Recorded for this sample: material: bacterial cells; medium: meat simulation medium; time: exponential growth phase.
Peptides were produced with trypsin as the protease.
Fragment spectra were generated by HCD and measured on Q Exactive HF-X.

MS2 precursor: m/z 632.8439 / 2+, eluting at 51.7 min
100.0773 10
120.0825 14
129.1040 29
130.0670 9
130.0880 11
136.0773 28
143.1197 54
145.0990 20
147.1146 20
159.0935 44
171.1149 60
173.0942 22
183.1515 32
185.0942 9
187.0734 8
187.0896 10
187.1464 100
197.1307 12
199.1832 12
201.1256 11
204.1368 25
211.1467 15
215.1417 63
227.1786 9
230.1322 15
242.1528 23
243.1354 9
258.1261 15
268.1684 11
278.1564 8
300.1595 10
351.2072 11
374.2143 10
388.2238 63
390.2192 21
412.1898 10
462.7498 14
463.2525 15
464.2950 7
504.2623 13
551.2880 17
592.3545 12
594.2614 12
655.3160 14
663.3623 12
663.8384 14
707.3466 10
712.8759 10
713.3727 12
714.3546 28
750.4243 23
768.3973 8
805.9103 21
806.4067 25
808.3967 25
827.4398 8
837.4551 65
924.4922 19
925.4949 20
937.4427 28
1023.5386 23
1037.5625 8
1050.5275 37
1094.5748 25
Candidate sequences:
#1 AVAWSSAGALGFK | confident, 99%
PTMs: none
Molecular formula: C59H89N15O16
Monoisotopic mass: 1263.6612 Da
Explained intensity: 31%
Organism: Leuconostoc gelidum
Precursor neutral mass: 1263.673 Da
Residues whose order the peaks leave open: A1-V2, S6-A7, G8-A9, G11-F12
Fragment ions: 147.11 = y1, 351.21 = y3, 464.30 = y4, 592.35 = y6, 750.42 = y8, 837.46 = y9, 1023.54 = y10, 1094.57 = y11, 171.11 = b2, 242.15 = b3, 129.10 = y1-H2O, 130.09 = y1-NH3, 143.12 = a2, 120.08 = immonium F, 159.09 = immonium W